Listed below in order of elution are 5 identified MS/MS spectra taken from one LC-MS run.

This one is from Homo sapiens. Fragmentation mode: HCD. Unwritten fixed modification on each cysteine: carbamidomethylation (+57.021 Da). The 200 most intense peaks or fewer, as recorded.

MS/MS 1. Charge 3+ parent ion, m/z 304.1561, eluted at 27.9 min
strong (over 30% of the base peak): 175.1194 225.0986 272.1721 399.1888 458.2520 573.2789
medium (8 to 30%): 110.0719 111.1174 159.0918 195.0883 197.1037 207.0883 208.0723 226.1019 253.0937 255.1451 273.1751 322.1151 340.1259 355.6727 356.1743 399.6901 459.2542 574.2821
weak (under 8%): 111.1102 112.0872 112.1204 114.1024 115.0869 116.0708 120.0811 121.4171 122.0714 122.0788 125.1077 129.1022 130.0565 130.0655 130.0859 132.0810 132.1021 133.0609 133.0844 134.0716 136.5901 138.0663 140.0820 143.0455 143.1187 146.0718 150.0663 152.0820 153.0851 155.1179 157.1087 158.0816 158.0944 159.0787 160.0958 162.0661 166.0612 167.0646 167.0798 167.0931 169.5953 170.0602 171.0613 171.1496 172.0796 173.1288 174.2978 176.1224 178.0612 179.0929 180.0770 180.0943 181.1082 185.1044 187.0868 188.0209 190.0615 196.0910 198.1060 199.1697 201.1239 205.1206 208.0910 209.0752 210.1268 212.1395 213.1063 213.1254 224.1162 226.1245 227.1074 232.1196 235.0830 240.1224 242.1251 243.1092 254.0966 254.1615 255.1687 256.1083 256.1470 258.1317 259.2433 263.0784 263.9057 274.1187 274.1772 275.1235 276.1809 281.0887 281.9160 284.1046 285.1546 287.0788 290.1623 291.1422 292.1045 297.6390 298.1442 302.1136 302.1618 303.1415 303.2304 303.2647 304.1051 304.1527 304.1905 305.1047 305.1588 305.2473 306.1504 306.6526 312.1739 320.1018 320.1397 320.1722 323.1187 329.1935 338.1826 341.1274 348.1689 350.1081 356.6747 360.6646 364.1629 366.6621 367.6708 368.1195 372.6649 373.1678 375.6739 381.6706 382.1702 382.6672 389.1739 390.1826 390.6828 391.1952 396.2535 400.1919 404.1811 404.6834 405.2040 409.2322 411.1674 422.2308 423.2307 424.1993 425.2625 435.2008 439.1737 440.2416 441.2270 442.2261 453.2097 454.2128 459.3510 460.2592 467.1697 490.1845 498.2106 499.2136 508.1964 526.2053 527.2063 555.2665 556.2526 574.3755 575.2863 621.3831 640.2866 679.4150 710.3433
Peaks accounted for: y1 at 175.1194; y2 at 272.1721; y2^2+ at 136.5901; y3 at 458.2520; y4 at 573.2789; y5 at 710.3433; y5^2+ at 355.6727; y6^2+ at 399.1888; b2 at 201.1239; b3 at 338.1826; b3^2+ at 169.5953; b4 at 453.2097; y1-H2O at 157.1087; y1-NH3 at 158.0944; y2-H2O at 254.1615; y2-NH3 at 255.1451; y3-H2O at 440.2416; y3-NH3 at 441.2270; y4-H2O at 555.2665; y4-NH3 at 556.2526; y6-H2O^2+ at 390.1826; b3-H2O at 320.1722; b4-H2O at 435.2008; a2 at 173.1288; internal SH-CO at 197.1037; internal SH-H2O at 207.0883; internal SH at 225.0986; internal HD at 253.0937; internal DW-CO at 274.1187; internal DW at 302.1136; internal SHD-H2O at 322.1151; internal SHD at 340.1259; internal HDW at 439.1737; internal SHDW at 526.2053; immonium H at 110.0719; immonium R-NH3 at 112.0872; immonium W at 159.0918; immonium W isotope at 160.0958; y1 isotope at 176.1224; internal SH-CO isotope at 198.1060; internal SH-H2O isotope at 208.0910; internal SH isotope at 226.1019; internal SH 2nd isotope at 227.1074; internal HD isotope at 254.0966; y2-NH3 isotope at 256.1470; y2 isotope at 273.1751; y2 2nd isotope at 274.1772; internal DW-CO isotope at 275.1235; internal SHD-H2O isotope at 323.1187; internal SHD isotope at 341.1274; y5^2+ isotope at 356.1743; y5^2+ 2nd isotope at 356.6747; y6-H2O^2+ isotope at 390.6828; y6^2+ isotope at 399.6901; y6^2+ 2nd isotope at 400.1919; y3-NH3 isotope at 442.2261; b4 isotope at 454.2128; y3 isotope at 459.2542; y3 2nd isotope at 460.2592; internal SHDW isotope at 527.2063; y4 isotope at 574.2821; y4 2nd isotope at 575.2863
Interpretation: LSHDWPR [99%]
Calculated mass: 909.4457 Da; Bond coverage: 6 of 6; Residues whose order the peaks leave open: none

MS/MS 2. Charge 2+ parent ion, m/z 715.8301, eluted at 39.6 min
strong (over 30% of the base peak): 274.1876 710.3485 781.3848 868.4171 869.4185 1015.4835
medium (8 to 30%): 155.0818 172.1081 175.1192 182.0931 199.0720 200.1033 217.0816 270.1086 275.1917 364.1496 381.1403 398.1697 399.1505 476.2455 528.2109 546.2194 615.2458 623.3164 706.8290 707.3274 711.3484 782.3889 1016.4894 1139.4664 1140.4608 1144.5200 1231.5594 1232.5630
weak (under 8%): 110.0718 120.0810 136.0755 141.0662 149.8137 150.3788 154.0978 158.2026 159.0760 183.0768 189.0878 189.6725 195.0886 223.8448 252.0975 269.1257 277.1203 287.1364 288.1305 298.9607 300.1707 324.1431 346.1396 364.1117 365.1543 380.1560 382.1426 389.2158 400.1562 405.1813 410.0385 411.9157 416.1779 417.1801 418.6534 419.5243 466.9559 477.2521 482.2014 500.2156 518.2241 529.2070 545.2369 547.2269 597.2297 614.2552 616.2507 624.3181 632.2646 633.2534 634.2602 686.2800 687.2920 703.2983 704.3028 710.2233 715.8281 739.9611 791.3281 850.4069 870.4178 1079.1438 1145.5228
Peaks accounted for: y1 at 175.1192; y2 at 274.1876; y3 at 389.2158; y4 at 476.2455; y5 at 623.3164; y6 at 710.3485; y7 at 781.3848; y8 at 868.4171; y9 at 1015.4835; y10 at 1144.5200; y11 at 1231.5594; b2 at 200.1033; b3 at 287.1364; b4 at 416.1779; y8-H2O at 850.4069; b2-H2O at 182.0931; b2-NH3 at 183.0768; b3-H2O at 269.1257; b3-NH3 at 270.1086; b4-H2O at 398.1697; b4-NH3 at 399.1505; b5-H2O at 545.2369; b5-NH3 at 546.2194; b6-H2O at 632.2646; b6-NH3 at 633.2534; b8-NH3 at 791.3281; b11-H2O at 1139.4664; a2 at 172.1081; parent-H2O^2+ at 706.8290; parent^2+ at 715.8281; internal AS-H2O at 141.0662; internal AS at 159.0760; internal SE-CO at 189.0878; internal SE-H2O at 199.0720; internal SE at 217.0816; internal EF at 277.1203; internal SEF-H2O at 346.1396; internal SEF at 364.1496; immonium F at 120.0810; y2 isotope at 275.1917; internal SEF isotope at 365.1543; b4-NH3 isotope at 400.1562; b4 isotope at 417.1801; y4 isotope at 477.2521; b5-NH3 isotope at 547.2269; y5 isotope at 624.3181; b6-NH3 isotope at 634.2602; parent-H2O^2+ isotope at 707.3274; y6 isotope at 711.3484; y7 isotope at 782.3889; y8 isotope at 869.4185; y8 2nd isotope at 870.4178; y9 isotope at 1016.4894; b11-H2O isotope at 1140.4608; y10 isotope at 1145.5228; y11 isotope at 1232.5630
Interpretation: QASEFSASFSDVR [99%]
Calculated mass: 1429.6474 Da; Bond coverage: 11 of 12; Residues whose order the peaks leave open: Q1-A2

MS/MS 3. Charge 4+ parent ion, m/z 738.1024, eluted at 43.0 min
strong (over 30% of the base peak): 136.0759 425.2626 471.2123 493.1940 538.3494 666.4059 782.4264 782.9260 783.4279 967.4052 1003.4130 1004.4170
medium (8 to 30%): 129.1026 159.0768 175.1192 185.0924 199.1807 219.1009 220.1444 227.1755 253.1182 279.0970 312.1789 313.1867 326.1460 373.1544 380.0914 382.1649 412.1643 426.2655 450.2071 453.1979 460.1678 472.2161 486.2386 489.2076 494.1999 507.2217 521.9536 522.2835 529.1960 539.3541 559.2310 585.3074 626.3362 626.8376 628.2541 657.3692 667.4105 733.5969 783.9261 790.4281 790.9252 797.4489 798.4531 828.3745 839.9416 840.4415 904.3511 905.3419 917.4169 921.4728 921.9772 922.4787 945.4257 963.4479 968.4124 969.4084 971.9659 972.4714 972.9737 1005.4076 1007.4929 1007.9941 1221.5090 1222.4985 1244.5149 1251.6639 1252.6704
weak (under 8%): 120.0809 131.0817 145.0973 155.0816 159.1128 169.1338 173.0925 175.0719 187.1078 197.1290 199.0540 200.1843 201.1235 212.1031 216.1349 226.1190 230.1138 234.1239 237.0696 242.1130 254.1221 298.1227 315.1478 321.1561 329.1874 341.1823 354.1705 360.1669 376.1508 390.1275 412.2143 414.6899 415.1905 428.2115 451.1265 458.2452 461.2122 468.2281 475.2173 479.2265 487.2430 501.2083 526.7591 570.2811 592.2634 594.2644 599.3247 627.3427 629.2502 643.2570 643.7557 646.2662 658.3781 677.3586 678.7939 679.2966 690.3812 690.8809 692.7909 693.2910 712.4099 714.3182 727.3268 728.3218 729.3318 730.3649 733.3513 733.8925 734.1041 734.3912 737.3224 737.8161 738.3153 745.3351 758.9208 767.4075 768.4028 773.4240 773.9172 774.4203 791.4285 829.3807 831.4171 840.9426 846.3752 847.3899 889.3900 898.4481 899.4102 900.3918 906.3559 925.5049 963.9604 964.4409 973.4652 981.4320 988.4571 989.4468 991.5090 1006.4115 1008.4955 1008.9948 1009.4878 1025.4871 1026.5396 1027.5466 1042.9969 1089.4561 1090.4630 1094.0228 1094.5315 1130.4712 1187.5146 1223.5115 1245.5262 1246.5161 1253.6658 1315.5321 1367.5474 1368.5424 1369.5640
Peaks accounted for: y1 at 175.1192; y2 at 312.1789; y3 at 425.2626; y4 at 538.3494; y5 at 666.4059; y6 at 797.4489; y7 at 925.5049; y10 at 1251.6639; y10^2+ at 626.3362; y11^2+ at 690.3812; y13^2+ at 782.4264; y13^3+ at 521.9536; y14^2+ at 839.9416; y15^2+ at 921.4728; y13-H2O^2+ at 773.4240; y13-NH3^2+ at 773.9172; b16-H2O^2+ at 889.3900; parent-H2O^4+ at 733.5969; internal PSK at 313.1867; internal YDP at 376.1508; internal DPSK at 428.2115; immonium F at 120.0809; immonium Y at 136.0759; y3 isotope at 426.2655; y13^3+ isotope at 522.2835; y4 isotope at 539.3541; y10^2+ isotope at 626.8376; y10^2+ 2nd isotope at 627.3427; y5 isotope at 667.4105; y11^2+ isotope at 690.8809; y13-NH3^2+ isotope at 774.4203; y13^2+ isotope at 782.9260; y13^2+ 2nd isotope at 783.4279; y13^2+ 3rd isotope at 783.9261; y6 isotope at 798.4531; y14^2+ isotope at 840.4415; y14^2+ 2nd isotope at 840.9426; y15^2+ isotope at 921.9772; y15^2+ 2nd isotope at 922.4787; y10 isotope at 1252.6704; y10 2nd isotope at 1253.6658
Interpretation: PCNFSVTAACYDPSKPQTQMQLIHR [98%]
Calculated mass: 2948.3732 Da; Bond coverage: 12 of 24; Residues whose order the peaks leave open: P1-C10, P13-S14, P16-T18

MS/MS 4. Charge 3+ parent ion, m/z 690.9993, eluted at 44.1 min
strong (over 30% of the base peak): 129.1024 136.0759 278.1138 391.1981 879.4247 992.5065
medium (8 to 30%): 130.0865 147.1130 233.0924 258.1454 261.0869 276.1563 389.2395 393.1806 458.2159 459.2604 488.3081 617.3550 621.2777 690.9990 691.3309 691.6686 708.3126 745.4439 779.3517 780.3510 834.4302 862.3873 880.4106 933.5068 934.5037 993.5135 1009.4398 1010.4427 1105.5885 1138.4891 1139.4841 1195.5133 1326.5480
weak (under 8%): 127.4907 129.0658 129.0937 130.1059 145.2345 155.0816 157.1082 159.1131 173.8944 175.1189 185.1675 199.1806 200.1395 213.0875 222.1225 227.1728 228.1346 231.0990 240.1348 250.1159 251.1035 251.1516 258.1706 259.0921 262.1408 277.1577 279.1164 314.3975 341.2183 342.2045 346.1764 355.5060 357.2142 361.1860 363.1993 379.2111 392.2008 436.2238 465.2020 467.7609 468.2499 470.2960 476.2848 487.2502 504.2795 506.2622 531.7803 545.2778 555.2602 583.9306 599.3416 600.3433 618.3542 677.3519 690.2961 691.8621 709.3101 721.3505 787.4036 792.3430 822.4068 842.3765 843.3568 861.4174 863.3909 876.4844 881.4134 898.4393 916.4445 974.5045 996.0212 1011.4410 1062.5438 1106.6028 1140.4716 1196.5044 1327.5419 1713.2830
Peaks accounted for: y1 at 147.1130; y2 at 276.1563; y3 at 389.2395; y4 at 488.3081; y5 at 617.3550; y6 at 745.4439; y7 at 876.4844; y8 at 933.5068; y9 at 1062.5438; y9^2+ at 531.7803; b3 at 458.2159; b4 at 621.2777; b5 at 708.3126; b6 at 779.3517; b7 at 880.4106; b8 at 1009.4398; b9 at 1138.4891; b10 at 1195.5133; b11 at 1326.5480; b13^2+ at 792.3430; b15^2+ at 898.4393; y1-H2O at 129.1024; y1-NH3 at 130.0865; y2-H2O at 258.1454; y4-H2O at 470.2960; y5-H2O at 599.3416; b7-H2O at 862.3873; parent^3+ at 690.9990; internal TE-H2O at 213.0875; internal TE at 231.0990; internal YS-H2O at 233.0924; internal YS at 251.1035; internal EE at 259.0921; internal EVL at 342.2045; internal KEV at 357.2142; immonium Y at 136.0759; y1-H2O isotope at 130.1059; y2 isotope at 277.1577; y5-H2O isotope at 600.3433; y5 isotope at 618.3542; parent^3+ isotope at 691.3309; parent^3+ 2nd isotope at 691.6686; b5 isotope at 709.3101; b6 isotope at 780.3510; b7-H2O isotope at 863.3909; b7 isotope at 881.4134; y8 isotope at 934.5037; b8 isotope at 1010.4427; b8 2nd isotope at 1011.4410; b9 isotope at 1139.4841; b11 isotope at 1327.5419
Interpretation: RWDYSATEEGMKEVLEK [99%]
Calculated mass: 2069.9728 Da; Bond coverage: 14 of 16; Residues whose order the peaks leave open: R1-D3

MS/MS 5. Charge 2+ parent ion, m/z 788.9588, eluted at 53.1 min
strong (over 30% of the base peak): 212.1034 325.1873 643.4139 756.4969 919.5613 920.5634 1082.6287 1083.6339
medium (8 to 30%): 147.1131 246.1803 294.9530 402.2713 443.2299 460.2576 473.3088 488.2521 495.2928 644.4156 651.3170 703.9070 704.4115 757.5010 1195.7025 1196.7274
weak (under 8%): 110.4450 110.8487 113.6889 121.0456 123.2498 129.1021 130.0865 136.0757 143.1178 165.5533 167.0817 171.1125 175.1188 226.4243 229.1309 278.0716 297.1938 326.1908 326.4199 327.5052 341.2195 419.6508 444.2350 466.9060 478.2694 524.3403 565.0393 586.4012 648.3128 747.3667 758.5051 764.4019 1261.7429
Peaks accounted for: y1 at 147.1131; y2 at 246.1803; y4 at 402.2713; y5 at 473.3088; y7 at 643.4139; y8 at 756.4969; y9 at 919.5613; y10 at 1082.6287; y11 at 1195.7025; y13^2+ at 703.9070; b2 at 171.1125; b5 at 495.2928; y1-H2O at 129.1021; y1-NH3 at 130.0865; b5-NH3 at 478.2694; a2 at 143.1178; internal PN at 212.1034; internal PNI at 325.1873; internal LAGV at 341.2195; internal PNIY at 488.2521; internal PNIYY at 651.3170; internal PNIYYL at 764.4019; immonium Y at 136.0757; internal PNI isotope at 326.1908; y7 isotope at 644.4156; y13^2+ isotope at 704.4115; y8 isotope at 757.5010; y8 2nd isotope at 758.5051; y9 isotope at 920.5634; y10 isotope at 1083.6339
Interpretation: VAPNIYYLGLAGVVK [99%]
Calculated mass: 1575.9025 Da; Bond coverage: 10 of 14; Residues whose order the peaks leave open: V1-A2, P3-N4, G9-L10, G12-V13